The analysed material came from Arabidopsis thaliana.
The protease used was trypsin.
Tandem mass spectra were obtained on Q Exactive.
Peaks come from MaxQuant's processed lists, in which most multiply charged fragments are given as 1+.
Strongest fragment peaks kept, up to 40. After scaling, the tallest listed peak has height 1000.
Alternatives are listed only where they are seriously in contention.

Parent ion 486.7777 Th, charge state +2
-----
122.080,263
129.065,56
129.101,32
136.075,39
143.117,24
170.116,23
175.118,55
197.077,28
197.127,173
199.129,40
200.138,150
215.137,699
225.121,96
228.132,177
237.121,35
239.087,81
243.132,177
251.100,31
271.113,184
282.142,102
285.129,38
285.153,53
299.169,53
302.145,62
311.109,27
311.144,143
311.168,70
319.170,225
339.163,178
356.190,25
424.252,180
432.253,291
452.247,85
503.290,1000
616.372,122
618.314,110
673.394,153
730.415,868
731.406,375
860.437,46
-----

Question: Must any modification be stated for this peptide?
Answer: No, none to report.

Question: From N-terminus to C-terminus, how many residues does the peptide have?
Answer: A total of 10 residues.

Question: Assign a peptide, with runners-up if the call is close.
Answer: {"EIGGIAISGR": "99%"}

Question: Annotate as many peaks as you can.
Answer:
* 503.290 = y5
* 730.415 = y8
* 215.137 = a2
* 432.253 = y4
* 319.170 = y3
* 339.163 = b4-H2O
* 243.132 = b2
* 228.132 = internal IGG
* 673.394 = y7
* 616.372 = y6
* 282.142 = b3-H2O
* 225.121 = b2-H2O
* 452.247 = b5-H2O
* 302.145 = y3-NH3
* 175.118 = y1
* 299.169 = internal GGIA

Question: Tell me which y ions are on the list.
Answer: y1, y3, y4, y5, y6, y7 and y8.

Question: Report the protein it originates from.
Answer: Magnesium-chelatase subunit ChlD, chloroplastic (CHLD, Q9SJE1), residues 106 to 115; the same sequence is also encoded elsewhere (other genes: 2).